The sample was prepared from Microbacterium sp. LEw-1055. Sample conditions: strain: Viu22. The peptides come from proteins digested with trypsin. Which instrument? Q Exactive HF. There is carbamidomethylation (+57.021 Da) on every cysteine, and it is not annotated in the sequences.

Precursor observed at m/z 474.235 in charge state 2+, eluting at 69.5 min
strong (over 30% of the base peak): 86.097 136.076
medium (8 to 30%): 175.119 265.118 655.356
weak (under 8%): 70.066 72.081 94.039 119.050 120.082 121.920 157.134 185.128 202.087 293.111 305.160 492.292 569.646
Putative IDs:
- YEYGIFR - 95%
Calculated monoisotopic mass: 946.4549 Da | Matched intensity: 84% | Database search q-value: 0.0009
Identified fragments:
imm(L/I) 86.097
imm(F) 120.082
imm(Y) 136.076
y1 175.119
a2 265.118
b2 293.111
y2-17 305.160
y4 492.292
y5 655.356